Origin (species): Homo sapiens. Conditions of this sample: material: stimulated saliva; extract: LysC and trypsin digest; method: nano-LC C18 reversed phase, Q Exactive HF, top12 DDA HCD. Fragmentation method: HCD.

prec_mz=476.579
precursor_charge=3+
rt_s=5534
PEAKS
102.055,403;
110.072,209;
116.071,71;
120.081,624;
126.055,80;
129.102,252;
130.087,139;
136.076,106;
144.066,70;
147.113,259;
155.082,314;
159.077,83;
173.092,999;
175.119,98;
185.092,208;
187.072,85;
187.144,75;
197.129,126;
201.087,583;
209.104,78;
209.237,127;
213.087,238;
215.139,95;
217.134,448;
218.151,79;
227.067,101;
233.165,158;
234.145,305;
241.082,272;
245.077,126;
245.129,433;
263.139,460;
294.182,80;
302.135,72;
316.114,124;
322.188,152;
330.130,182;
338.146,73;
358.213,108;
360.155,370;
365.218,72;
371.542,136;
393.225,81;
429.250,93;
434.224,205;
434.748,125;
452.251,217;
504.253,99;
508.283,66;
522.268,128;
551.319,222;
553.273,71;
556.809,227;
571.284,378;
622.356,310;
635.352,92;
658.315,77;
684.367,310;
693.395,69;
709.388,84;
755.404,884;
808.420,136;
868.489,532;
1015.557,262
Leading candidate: AEDPFIAIHAESK, secure
Mods: none | Calculated monoisotopic mass: 1426.7092 Da | Matched intensity: 70% | Bond coverage: 10 of 12
What each peak is: 102.055 -> imm(E), 110.072 -> imm(H), 120.081 -> imm(F), 129.102 -> y1-H2O, 130.087 -> y1-NH3, 147.113 -> y1, 173.092 -> a2, 185.092 -> int(DP-CO), 201.087 -> b2, 209.104 -> y4-NH3²⁺, 213.087 -> int(DP), 217.134 -> int(PF-CO), 227.067 -> int(ED-H2O), 234.145 -> y2, 245.077 -> int(ED), 245.129 -> int(PF), 316.114 -> b3, 322.188 -> int(AIH), 338.146 -> int(HAE), 358.213 -> int(PFI), 360.155 -> int(DPF), 371.542 -> y10³⁺, 393.225 -> int(AIHA), 429.250 -> int(PFIA), 434.224 -> y4, 434.748 -> y8²⁺, 508.283 -> y9²⁺, 553.273 -> y5-H2O, 556.809 -> y10²⁺, 571.284 -> y5, 684.367 -> y6, 755.404 -> y7, 868.489 -> y8, 1015.557 -> y9